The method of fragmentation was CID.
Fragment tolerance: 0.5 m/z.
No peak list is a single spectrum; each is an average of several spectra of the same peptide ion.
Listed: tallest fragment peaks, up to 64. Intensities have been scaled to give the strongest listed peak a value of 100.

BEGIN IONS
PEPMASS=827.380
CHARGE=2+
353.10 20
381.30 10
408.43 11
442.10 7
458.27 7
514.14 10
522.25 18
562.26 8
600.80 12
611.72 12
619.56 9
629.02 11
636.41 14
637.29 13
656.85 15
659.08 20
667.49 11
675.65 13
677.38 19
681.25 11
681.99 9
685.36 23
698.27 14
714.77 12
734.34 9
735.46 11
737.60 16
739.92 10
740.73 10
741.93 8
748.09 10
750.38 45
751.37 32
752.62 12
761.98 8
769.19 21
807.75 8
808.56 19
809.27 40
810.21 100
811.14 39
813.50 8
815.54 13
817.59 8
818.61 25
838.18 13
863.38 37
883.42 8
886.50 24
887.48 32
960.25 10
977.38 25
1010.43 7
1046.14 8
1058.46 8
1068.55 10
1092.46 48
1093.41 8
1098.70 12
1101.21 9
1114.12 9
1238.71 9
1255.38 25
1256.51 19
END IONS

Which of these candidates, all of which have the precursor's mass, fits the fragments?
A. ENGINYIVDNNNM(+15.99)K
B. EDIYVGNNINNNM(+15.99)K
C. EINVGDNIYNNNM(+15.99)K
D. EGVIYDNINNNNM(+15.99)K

Best fit: D
Totals of matched b and y ions: 5 for A, 6 for B, 5 for C and 11 for D.

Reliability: high
Marked peaks:
b4-H2O 381.30
y3 408.43
y4 522.25
b5 562.26
y5 636.41
b6 677.38
y12^2 734.34
y6 750.38
precursor-H2O^2 818.61
y7 863.38
b8-H2O 886.50
b8-NH3 887.48
y8 977.38
y9 1092.46
y9 iso1 1093.41
y10 1255.38
y10 iso1 1256.51